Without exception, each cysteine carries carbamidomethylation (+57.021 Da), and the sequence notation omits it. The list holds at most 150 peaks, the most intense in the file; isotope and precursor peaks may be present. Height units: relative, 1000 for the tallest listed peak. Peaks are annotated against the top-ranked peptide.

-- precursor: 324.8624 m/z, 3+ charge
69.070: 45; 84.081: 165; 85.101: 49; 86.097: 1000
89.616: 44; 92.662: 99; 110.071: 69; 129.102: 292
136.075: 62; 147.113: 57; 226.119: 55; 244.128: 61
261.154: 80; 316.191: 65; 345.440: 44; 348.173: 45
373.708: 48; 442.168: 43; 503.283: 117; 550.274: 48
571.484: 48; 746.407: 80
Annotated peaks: 147.11 -> y1 +K, 261.15 -> y2 +N, 503.28 -> y4 +LE, 316.19 -> y5++ +K, 746.41 -> y6 +D, 373.71 -> y6++, 129.10 -> y1-H2O, 244.13 -> y2-NH3, 84.08 -> K-NH3 immonium, 86.10 -> L/I immonium
Proposed peptides:
1) LIDKLENK (near certain)
PTMs: none
Molecular formula: C43H77N11O14
Calculated mass: 971.5651 Da
Bonds covered: 5 of 7
Protein match: Transcobalamin-1 (TCN1, P20061)
Position in protein: 118-125
Organism: Homo sapiens
Neutral mass: 971.565 Da
Termini: one end was not made by the enzyme

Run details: Source organism: Homo sapiens. Salivary proteins methanol/chloroform precipitated, FASP trypsin digestion, C18 desalting; nanoLC C18 (60 min 6-40% acetonitrile gradient) on Q Exactive Orbitrap, top-10 data-dependent acquisition, positive mode. Sample conditions: material: saliva. Digest: trypsin. Setup: Q Exactive, HCD.